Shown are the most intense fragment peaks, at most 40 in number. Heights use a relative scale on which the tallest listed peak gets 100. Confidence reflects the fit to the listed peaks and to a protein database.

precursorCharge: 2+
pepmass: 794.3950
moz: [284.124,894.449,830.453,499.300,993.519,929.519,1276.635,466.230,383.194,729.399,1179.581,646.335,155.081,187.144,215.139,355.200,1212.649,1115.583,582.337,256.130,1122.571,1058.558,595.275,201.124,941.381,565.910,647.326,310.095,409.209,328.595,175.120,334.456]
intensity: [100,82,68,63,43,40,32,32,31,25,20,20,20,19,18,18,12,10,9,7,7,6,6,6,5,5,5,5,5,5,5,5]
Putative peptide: [Gln->pyro-Glu]-QSLPGEVTFM[Oxidation]PLNR
Probability correct: 99%
PTMs: cyclisation to pyroglutamate on the N-terminus and oxidation on M10
Theoretical neutral mass: 1586.7763 Da
Error: -0.5 ppm
Cleavages seen: 8 of 13
Observed mass: 1586.775 Da
Peak assignments: 155.081 (int PG), 175.120 (y1), 201.124 (int SL), 284.124 (int PGE), 355.200 (int SLPG), 383.194 (int PGEV), 409.209 (b4), 466.230 (b5), 499.300 (y4), 582.337 (y5-CH4SO), 595.275 (b6), 646.335 (y5), 830.453 (y7-CH4SO), 894.449 (y7), 929.519 (y8-CH4SO), 993.519 (y8), 1058.558 (y9-CH4SO), 1115.583 (y10-CH4SO), 1122.571 (y9), 1179.581 (y10), 1276.635 (y11)

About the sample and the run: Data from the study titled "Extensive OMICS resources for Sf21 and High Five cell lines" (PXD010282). Species in the dataset: Spodoptera frugiperda and Trichoplusia ni. Enzyme: trypsin. Peaks come from MaxQuant's processed lists, in which most multiply charged fragments are given as 1+.